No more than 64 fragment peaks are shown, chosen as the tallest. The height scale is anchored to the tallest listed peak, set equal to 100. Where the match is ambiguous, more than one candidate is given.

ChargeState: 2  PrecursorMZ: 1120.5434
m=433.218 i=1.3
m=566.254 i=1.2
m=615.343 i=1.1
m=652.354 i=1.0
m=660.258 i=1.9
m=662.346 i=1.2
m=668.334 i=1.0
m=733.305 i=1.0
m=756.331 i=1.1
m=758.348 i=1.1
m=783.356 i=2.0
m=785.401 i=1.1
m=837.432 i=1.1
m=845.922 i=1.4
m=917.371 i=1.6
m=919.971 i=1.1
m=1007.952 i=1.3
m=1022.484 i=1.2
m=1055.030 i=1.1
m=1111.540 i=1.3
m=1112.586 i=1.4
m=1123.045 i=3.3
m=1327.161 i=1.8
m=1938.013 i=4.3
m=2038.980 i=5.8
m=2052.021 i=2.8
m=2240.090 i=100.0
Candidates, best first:
- MGDTGPTAADLVNTLDHAELAK	low, 60%
Neutral mass: 2239.072 Da
Peak identities:
660.258,b7
917.371,b10
1055.030,y21^2
1111.540,prec-18^2
2052.021,y20
2240.090,prec

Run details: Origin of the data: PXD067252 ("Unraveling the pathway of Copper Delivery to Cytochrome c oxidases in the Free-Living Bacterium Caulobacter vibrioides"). The specimen is from Caulobacter vibrioides NA1000. Experimental condition: strain: NA1000; material: whole cells. Proteins were proteolysed with trypsin. What were the spectra measured on? timsTOF Pro.